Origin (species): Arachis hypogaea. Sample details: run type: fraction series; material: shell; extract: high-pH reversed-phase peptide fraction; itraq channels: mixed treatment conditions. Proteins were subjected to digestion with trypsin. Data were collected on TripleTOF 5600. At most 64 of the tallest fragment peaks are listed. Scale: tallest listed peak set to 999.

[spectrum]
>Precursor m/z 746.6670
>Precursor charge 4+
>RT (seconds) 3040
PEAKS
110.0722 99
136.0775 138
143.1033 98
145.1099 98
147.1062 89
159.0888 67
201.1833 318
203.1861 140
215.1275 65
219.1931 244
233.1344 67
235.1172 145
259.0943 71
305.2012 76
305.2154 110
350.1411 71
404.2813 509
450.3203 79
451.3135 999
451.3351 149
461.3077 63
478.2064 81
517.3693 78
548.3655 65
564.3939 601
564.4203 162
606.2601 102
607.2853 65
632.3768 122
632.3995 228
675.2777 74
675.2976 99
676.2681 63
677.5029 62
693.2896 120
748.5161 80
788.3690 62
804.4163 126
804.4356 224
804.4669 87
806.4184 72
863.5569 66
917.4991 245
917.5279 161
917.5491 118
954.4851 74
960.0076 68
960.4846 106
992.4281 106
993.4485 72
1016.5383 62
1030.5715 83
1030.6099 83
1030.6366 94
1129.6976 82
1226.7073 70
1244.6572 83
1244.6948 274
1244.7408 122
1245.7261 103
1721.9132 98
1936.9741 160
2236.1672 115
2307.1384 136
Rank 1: [+304.2054]-VLDN[+0.9840]GLLVDPHDQQSIADALLK[+304.2054]
Confidence: 95%
PTMs: an iTRAQ 8-plex tag on the N-terminus, deamidation on N4 and an iTRAQ 8-plex tag on K22
Formula: C118[13C]14H219N33[15N]2O42
Calculated mass: 2982.6487 Da
Mass error: -3.3 ppm
Matched intensity: 58%
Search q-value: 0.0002
Precursor neutral mass: 2982.639 Da
Residues the ladder does not order: N4-G5, P10-Q13, Q14-S15, I16-A17
Fragment matches: {"451.3135": "y1", "564.3939": "y2", "404.2813": "b1", "1244.6948": "b9", "632.3995": "b3", "804.4356": "b5", "917.5279": "b6", "1936.9741": "b15", "235.1172": "internal-PH", "2307.1384": "b19", "1244.7408": "y9-18", "917.5491": "y6-17", "2236.1672": "b18", "305.2154": "intact tag", "960.4846": "b15-17(2+)", "1245.7261": "y9-17", "606.2601": "internal-PHDQQ", "110.0722": "immonium H", "1721.9132": "b13", "1030.6366": "y7-17", "1030.6099": "b7", "1129.6976": "b8", "478.2064": "internal-PHDQ", "748.5161": "y4", "517.3693": "b2", "1226.7073": "b9-18", "960.0076": "b15-18(2+)", "863.5569": "y5", "1016.5383": "b16-18(2+)"}